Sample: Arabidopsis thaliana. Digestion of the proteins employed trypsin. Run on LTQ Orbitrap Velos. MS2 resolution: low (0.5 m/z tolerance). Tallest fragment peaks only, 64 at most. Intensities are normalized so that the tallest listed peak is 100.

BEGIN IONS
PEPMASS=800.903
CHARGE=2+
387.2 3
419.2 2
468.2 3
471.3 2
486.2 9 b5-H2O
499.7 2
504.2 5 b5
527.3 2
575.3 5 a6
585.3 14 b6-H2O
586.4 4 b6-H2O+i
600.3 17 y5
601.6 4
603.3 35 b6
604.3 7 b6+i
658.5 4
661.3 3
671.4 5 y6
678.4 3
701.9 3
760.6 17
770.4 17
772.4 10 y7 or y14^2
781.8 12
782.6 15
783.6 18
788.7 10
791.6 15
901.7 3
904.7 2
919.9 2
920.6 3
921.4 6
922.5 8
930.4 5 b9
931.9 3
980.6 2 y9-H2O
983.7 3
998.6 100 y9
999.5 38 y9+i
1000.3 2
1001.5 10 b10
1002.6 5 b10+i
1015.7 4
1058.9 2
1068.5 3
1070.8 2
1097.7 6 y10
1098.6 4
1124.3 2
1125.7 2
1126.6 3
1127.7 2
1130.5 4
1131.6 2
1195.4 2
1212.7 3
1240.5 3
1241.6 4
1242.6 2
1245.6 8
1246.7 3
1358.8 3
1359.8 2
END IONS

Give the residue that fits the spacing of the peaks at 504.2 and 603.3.
The spacing of 99.1 matches valine (V), whose residue mass is 99.1.

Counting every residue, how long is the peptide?
15 residues long.

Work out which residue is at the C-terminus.
R, that is, arginine.

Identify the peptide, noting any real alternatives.
GMVTDVPETAPNLTR, 0.99